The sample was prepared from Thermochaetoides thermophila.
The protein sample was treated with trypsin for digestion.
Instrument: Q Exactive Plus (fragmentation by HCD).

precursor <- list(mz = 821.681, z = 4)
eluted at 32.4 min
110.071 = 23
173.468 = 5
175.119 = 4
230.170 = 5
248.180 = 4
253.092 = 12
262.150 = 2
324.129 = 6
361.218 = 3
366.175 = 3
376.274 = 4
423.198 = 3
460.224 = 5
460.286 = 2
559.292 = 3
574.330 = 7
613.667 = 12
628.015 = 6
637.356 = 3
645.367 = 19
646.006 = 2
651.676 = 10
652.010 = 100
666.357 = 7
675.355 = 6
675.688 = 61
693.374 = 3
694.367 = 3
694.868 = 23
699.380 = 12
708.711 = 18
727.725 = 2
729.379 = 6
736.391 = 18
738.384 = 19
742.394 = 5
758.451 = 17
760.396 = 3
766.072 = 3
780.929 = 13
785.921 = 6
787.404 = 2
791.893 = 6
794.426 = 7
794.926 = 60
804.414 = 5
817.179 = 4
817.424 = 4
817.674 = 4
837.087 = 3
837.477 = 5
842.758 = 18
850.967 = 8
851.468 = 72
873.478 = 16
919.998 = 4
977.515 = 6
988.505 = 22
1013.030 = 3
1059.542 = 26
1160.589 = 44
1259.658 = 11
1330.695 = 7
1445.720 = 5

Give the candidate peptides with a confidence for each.
[TMT6plex]-DDVVEK[TMT6plex]EDSLIHDAVTADDIANVVSR
Confidence in the match: 0.99

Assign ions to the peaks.
175.12 [y1 +R], 262.15 [y2 +S], 361.22 [y3 +V], 460.29 [y4 +V], 574.33 [y5 +N], 645.37 [y6 +A], 758.45 [y7 +I], 873.48 [y8 +D], 988.51 [y9 +D], 1059.54 [y10 +A], 1160.59 [y11 +T], 1259.66 [y12 +V], 1330.70 [y13 +A], 1445.72 [y14 +D], 791.89 [y15++ +H], 460.22 [b2 +[TMT6plex]-DD], 559.29 [b3 +V], 787.40 [b5 +VE], 637.36 [b7++ +K[TMT6plex]E], 694.87 [b8++ +D], 738.38 [b9++ +S], 794.93 [b10++ +L], 851.47 [b11++ +I], 920.00 [b12++ +H], 613.67 [b12+++], 977.52 [b13++ +D], 652.01 [b13+++], 1013.03 [b14++ +A], 675.69 [b14+++], 708.71 [b15+++ +V], 742.39 [b16+++ +T], 766.07 [b17+++ +A], 804.41 [b18+++ +D], 842.76 [b19+++ +D], 729.38 [b9-H2O++], 785.92 [b10-H2O++], 817.18 [precursor-H2O++++], 817.42 [precursor-NH3++++], 253.09 [internal-HD], 324.13 [internal-HDA], 366.18 [internal-IHD], 423.20 [internal-HDAV], 110.07 [immonium H], 230.17 [tag ion], 817.67 [precursor-NH3++++ isotope]

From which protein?
Putative heat shock protein (CTHT_0058070, G0SCQ6, Chaetomium thermophilum), residues 437 to 462.

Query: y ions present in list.
y1, y2, y3, y4, y5, y6, y7, y8, y9, y10, y11, y12, y13, y14 and y15.